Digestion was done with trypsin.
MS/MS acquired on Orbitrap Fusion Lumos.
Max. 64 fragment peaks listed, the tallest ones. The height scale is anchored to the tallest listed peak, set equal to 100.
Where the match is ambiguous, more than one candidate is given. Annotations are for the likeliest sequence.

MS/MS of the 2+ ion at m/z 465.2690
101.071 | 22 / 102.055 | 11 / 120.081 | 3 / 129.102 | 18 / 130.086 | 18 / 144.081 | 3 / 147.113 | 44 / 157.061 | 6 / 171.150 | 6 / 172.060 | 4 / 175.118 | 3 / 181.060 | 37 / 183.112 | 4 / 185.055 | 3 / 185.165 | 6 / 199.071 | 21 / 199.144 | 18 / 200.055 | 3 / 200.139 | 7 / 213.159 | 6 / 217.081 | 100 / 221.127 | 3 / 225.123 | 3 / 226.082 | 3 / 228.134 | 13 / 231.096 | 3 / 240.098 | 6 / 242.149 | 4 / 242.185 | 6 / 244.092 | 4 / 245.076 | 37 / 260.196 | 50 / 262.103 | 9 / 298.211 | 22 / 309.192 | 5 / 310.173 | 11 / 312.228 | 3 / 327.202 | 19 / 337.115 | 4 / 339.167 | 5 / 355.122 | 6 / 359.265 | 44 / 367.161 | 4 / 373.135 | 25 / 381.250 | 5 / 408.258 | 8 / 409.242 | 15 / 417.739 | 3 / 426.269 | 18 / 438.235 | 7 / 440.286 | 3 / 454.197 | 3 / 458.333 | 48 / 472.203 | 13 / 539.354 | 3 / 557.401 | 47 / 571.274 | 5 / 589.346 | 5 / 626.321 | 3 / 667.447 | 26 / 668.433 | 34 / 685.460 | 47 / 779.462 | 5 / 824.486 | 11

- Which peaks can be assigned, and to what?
  y1 +K (147.113), y2 +I (260.196), y3 +V (359.265), y4 +V (458.333), y5 +V (557.401), y6 +Q (685.460), b2 +DE (245.076), b3 +Q (373.135), b4 +V (472.203), b5 +V (571.274), y1-H2O (129.102), y1-NH3 (130.086), y2-H2O (242.185), y6-NH3 (668.433), b3-H2O (355.122), b4-H2O (454.197), a2 (217.081), internal VV-CO (171.150), internal VI-CO (185.165), internal VV (199.144), internal QV-CO (200.139), internal VI (213.159), internal QV (228.134), internal VVV (298.211), internal VVI (312.228), internal QVV (327.202), internal QVVV (426.269), imm(Q) (101.071), imm(E) (102.055)

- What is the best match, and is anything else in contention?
  DEQVVVIK
Certainty: firm, 99%

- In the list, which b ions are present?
  b2, b3, b4 and b5.

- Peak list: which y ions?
  y1, y2, y3, y4, y5 and y6.